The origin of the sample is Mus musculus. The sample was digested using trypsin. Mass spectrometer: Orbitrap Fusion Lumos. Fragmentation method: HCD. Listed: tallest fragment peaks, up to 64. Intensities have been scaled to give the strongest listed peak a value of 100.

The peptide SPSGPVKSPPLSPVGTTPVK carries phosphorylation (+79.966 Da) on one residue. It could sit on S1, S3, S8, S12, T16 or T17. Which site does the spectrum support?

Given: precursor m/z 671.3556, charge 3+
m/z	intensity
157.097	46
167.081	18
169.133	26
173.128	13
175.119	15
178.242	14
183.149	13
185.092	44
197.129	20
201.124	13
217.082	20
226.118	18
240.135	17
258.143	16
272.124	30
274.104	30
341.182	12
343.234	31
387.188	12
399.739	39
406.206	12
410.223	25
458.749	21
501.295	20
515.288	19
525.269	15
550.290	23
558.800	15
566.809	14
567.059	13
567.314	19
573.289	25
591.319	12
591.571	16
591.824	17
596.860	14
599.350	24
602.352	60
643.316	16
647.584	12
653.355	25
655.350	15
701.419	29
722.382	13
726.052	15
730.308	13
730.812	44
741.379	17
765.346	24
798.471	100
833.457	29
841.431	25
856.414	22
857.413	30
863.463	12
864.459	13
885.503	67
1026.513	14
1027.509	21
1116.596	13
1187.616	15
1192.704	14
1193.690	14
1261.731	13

Assigned site S8: SPSGPVKS(+79.97)PPLSPVGTTPVK. ion(s): y9 at 885.503 and y12 at 1192.704 | fits: S8 | does not fit: S12. It is S8, and not S3, that fits b3 at 272.124, b6 at 525.269 and b7 at 653.355. The site that agrees with b2 at 185.092, b3 at 272.124 and b7 at 653.355 is S8 and not S1.

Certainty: 0.95
Assignments:
m/z 343.234: y3
m/z 602.352: y6
m/z 701.419: y7
m/z 798.471: y8
m/z 399.739: y8 2+
m/z 885.503: y9
m/z 1192.704: y12
m/z 185.092: b2
m/z 272.124: b3
m/z 525.269: b6
m/z 653.355: b7
m/z 833.457: y16-H2O 2+
m/z 167.081: b2-H2O
m/z 722.382: b8-H3PO4
m/z 410.223: b9-H3PO4 2+
m/z 458.749: b10-H3PO4 2+
m/z 515.288: b11-H3PO4 2+
m/z 1116.596: b12-H3PO4
m/z 558.800: b12-H3PO4 2+
m/z 157.097: a2
m/z 169.133: PV-CO internal
m/z 173.128: LS-CO internal
m/z 197.129: PV internal
m/z 201.124: LS internal
m/z 240.135: VGT-H2O internal
m/z 258.143: VGT internal
m/z 341.182: SGPV internal